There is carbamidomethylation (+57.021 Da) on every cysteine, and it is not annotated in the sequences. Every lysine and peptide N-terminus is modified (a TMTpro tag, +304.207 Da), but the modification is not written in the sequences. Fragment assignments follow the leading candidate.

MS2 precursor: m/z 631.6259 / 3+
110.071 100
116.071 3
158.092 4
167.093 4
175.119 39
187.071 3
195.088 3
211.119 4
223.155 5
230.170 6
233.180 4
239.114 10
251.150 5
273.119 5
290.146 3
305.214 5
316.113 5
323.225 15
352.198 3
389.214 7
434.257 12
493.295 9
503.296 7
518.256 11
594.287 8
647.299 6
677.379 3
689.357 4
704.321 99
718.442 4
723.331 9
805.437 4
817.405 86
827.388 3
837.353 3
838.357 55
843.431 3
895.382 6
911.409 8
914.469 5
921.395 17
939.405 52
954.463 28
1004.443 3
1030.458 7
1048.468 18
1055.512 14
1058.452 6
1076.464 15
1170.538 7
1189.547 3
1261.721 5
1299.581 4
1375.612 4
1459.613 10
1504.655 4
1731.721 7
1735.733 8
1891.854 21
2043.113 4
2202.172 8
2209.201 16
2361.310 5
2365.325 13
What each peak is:
ion	m/z
imm. H	110.071
y1-NH3	158.092
y1	175.119
int(GE)	187.071
int(TH-CO)	211.119
int(HL-CO)	223.155
int(TH)	239.114
int(HL)	251.150
y2-NH3	273.119
y2	290.146
intact tag	305.214
int(GEE)	316.113
int(THL)	352.198
y3	389.214
b1	434.257
y4	518.256
b2	594.287
y5	647.299
y6	704.321
b3	723.331
y7	817.405
b4	838.357
a5	911.409
b5-H2O	921.395
b5	939.405
y8	954.463
a6	1048.468
y9	1055.512
b6-H2O	1058.452
b6	1076.464
y10	1170.538
b7	1189.547
y11	1299.581
b9	1375.612
y12	1459.613
b10	1504.655
Suggested sequence: ECEDTHLGEEVDR (0.99)
Calculated monoisotopic mass: 1891.8543 Da; Explained intensity: 79%; Bond coverage: 12 of 12; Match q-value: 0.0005; Protein: Nardilysin (Nrdc, P47245); Location: 1037-1049; Species: Rattus norvegicus; Neutral mass: 1891.856 Da; Stretches of unproven order: none

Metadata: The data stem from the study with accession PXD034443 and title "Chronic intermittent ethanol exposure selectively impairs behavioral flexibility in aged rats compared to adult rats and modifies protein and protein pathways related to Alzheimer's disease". Biological source: Rattus norvegicus. Sample details: material: hippocampus; time: aged (70 weeks old at start); tmt mix: ethanol gavage and water gavage rats; fraction: 19. Enzyme: trypsin. Acquired on Q Exactive HF.